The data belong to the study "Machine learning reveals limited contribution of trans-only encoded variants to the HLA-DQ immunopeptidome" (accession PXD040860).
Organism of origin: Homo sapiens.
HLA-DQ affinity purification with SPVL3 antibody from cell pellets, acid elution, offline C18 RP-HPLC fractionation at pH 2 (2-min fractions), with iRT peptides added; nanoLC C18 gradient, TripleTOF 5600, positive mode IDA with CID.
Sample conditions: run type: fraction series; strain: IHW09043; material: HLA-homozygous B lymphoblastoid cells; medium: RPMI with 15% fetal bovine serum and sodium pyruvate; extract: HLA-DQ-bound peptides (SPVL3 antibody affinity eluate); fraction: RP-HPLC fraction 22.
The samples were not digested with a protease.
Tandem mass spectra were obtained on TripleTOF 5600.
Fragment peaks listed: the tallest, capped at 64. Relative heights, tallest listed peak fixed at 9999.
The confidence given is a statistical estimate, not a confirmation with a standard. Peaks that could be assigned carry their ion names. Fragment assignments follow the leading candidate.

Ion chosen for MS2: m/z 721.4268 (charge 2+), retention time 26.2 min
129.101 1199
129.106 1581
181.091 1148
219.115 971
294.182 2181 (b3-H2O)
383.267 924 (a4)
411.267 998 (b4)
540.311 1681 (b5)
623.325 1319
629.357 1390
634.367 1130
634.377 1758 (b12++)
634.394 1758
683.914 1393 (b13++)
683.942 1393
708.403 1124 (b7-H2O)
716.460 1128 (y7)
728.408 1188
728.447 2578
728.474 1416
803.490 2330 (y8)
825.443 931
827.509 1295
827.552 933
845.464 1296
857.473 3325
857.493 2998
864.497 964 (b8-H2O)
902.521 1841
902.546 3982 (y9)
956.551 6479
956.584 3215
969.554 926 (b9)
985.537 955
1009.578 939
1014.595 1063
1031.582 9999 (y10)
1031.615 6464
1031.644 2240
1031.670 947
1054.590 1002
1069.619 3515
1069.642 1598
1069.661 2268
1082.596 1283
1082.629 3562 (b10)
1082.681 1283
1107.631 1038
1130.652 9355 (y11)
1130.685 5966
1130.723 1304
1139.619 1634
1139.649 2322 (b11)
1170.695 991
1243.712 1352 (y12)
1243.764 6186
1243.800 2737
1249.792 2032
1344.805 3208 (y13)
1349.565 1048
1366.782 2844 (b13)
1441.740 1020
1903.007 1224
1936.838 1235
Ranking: {"PTLVEVSRSLGKVG": "secure, 99%"}
PTMs: none | Elemental formula: C63H112N18O20 | Monoisotopic mass: 1440.8300 Da | Precursor mass error: +6.3 ppm | Bonds covered: 12 of 13 | Source protein: Albumin (ALB, P02769) | Position in protein: 444-457 | Taxon: Bos taurus